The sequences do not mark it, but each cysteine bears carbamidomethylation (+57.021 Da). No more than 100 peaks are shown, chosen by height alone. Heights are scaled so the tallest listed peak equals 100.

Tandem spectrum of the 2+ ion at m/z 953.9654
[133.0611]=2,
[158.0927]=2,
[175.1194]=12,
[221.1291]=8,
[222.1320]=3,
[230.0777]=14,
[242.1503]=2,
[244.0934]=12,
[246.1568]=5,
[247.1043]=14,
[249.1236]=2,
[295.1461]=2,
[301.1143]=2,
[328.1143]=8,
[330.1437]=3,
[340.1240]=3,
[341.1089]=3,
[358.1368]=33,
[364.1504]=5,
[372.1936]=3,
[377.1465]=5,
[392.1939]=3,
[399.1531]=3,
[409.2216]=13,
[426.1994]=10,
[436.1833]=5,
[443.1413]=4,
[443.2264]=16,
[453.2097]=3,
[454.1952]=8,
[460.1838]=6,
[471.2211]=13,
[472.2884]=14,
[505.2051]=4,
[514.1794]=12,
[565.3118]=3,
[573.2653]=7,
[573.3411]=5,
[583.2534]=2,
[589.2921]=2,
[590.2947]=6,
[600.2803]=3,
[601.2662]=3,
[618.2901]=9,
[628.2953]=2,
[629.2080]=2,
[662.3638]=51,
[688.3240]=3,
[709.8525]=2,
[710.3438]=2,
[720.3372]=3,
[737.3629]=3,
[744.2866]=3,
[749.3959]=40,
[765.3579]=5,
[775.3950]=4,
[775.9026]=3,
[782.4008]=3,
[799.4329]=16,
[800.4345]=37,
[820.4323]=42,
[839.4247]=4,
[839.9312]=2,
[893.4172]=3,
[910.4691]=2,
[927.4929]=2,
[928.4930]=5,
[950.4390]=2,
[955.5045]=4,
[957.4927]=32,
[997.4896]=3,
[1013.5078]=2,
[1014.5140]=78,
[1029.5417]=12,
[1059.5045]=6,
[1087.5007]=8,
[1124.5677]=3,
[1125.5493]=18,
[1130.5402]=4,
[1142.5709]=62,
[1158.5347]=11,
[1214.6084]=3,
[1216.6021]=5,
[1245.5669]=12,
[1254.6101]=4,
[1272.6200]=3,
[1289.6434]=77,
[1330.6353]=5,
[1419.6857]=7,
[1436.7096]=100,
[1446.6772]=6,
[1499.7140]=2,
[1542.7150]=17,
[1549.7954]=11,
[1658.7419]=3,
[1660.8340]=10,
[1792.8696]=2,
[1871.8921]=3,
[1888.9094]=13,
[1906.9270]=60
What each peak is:
mz,ion
175.1194,y(1) +R
246.1568,y(2) +A
409.2216,y(3) +Y
565.3118,y(5) +GV
662.3638,y(6) +P
749.3959,y(7) +S
820.4323,y(8) +A
957.4927,y(9) +H
1014.5140,y(10) +G
1142.5709,y(11) +Q
1289.6434,y(12) +F
1436.7096,y(13) +F
1549.7954,y(14) +I
775.3950,y(14)^2
839.4247,y(15)^2 +Q
1792.8696,y(16) +D
230.0777,b(3) +GGD
358.1368,b(4) +Q
471.2211,b(5) +I
618.2901,b(6) +F
765.3579,b(7) +F
893.4172,b(8) +Q
950.4390,b(9) +G
1087.5007,b(10) +H
1158.5347,b(11) +A
1245.5669,b(12) +S
158.0927,y(1)-NH3
392.1939,y(3)-NH3
997.4896,y(10)-NH3
1124.5677,y(11)-H2O
1125.5493,y(11)-NH3
1272.6200,y(12)-NH3
1419.6857,y(13)-NH3
709.8525,y(13)-H2O^2
710.3438,y(13)-NH3^2
1660.8340,y(15)-NH3
340.1240,b(4)-H2O
341.1089,b(4)-NH3
453.2097,b(5)-H2O
454.1952,b(5)-NH3
600.2803,b(6)-H2O
601.2662,b(6)-NH3
330.1437,a(4)
443.2264,a(5)
590.2947,a(6)
737.3629,a(7)
1059.5045,a(10)
1130.5402,a(11)
1906.9270,precursor
242.1503,internal QI
244.0934,internal DQ
295.1461,internal FF
301.1143,internal GDQ
775.9026,y(14)^2+i
839.9312,y(15)^2+i
Leading candidate: GGDQIFFQGHASPGVYAR
Posterior probability: 0.99
Molecular formula: C86H123N25O25
Theoretical neutral mass: 1905.9122 Da
Precursor error: +2.1 ppm
Explained intensity: 75%
Bonds covered: 15 of 17
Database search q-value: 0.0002
Taxon: Streptomyces rimosus
Precursor neutral mass: 1905.916 Da

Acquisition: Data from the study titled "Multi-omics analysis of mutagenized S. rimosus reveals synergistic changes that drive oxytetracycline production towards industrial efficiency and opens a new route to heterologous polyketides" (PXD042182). The sample material stems from Streptomyces rimosus subsp. rimosus. Experimental condition: material: cells. Digestion of the proteins employed trypsin. Mass spectrometer used: Q Exactive HF. Fragment m/z values are singly charged equivalents where a charge could be assigned, and as recorded otherwise.